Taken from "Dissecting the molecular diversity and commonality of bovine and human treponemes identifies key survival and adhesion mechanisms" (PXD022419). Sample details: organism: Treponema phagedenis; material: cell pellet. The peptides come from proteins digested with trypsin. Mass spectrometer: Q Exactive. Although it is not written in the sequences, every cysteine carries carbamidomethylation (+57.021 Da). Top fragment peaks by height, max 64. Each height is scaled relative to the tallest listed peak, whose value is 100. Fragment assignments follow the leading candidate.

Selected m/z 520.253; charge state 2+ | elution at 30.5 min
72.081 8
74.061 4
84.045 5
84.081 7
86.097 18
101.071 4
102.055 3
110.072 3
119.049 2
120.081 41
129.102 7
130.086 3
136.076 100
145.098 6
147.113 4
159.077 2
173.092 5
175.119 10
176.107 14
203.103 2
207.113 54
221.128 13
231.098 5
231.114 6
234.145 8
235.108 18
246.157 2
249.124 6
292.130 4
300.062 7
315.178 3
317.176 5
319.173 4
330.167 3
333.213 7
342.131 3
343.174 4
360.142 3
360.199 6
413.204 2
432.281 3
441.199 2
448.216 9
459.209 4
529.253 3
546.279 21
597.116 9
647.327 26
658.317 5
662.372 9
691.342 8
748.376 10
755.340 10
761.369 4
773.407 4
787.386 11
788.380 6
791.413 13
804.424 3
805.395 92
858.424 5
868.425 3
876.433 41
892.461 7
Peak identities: y1 +R at 175.119 | y2 +A at 246.157 | y3 +N at 360.199 | y4 +W at 546.279 | y5 +T at 647.327 | y6 +T at 748.376 | y7 +G at 805.395 | y8 +A at 876.433 | b2 +YA at 235.108 | b3 +G at 292.130 | y3-NH3 at 343.174 | y4-NH3 at 529.253 | y7-H2O at 787.386 | y8-H2O at 858.424 | a2 at 207.113 | int GT at 159.077 | int TT at 203.103 | T immonium at 74.061 | Y immonium at 136.076
ID: YAGTTWNAR
Est. probability: 99%
Molecular formula: C46H66N14O14
Theoretical neutral mass: 1038.4883 Da
Backbone bonds with an ion: 8 of 8
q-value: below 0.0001
Measured neutral mass: 1038.491 Da
Likely co-fragmented peptide: FTETEVVSK [z=2] - y1 at 147.113 | y2 at 234.145 | b2 at 249.124 | y3 at 333.213 | y4 at 432.281 | y6 at 662.372 | y7 at 791.413 | y8 at 892.461